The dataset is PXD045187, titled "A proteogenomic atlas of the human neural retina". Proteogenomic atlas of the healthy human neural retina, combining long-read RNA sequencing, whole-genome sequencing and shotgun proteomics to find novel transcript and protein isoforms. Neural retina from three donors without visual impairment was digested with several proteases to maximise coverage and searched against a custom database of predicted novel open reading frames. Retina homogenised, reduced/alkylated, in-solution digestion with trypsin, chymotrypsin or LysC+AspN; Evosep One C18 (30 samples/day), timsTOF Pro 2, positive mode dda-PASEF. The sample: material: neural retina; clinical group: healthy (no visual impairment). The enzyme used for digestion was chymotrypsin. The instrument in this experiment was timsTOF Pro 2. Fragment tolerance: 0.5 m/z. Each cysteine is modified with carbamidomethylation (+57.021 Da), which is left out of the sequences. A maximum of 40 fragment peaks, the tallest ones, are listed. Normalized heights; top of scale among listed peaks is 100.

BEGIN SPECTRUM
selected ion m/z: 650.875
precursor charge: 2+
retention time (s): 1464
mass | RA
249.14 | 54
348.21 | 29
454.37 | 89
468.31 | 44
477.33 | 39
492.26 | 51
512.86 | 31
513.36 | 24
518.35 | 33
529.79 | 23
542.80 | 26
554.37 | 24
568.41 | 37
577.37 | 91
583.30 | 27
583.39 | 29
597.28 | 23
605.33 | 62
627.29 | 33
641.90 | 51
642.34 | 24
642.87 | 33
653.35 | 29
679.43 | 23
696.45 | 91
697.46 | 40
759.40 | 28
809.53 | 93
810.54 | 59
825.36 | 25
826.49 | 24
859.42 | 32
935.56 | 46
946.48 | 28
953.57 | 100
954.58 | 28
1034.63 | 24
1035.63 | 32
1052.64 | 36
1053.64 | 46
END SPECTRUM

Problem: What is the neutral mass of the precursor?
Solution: A neutral mass of 1299.735 Da follows from (m/z − 1.00728) × 2.

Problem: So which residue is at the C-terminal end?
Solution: Glutamate, written E.

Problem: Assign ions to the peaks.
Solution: y2 at 249.14 | y3 at 348.21 | y5 at 492.26 | y6 at 605.33 | y9 at 946.48 | b4 at 454.37 | b5 at 568.41 | b6 at 696.45 | b7 at 809.53 | b9 at 953.57 | b9++ at 477.33 | b10 at 1052.64 | b11++ at 577.37 | b6-NH3 at 679.43 | b9-H2O at 935.56 | b10-H2O at 1034.63 | p-H2O++ at 641.90 | b6 isotope at 697.46 | b7 isotope at 810.54 | b9 isotope at 954.58

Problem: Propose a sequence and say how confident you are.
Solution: LLKVNQIGSVTE
Confidence: confident, 99%

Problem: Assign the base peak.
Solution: m/z 953.57 is identified as b9, representing the first 9 residues (LLKVNQIGS), charge 1+.

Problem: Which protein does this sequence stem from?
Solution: Gamma-enolase (ENO2, P09104), residues 341 to 352; the same sequence is also encoded elsewhere (other genes: 2).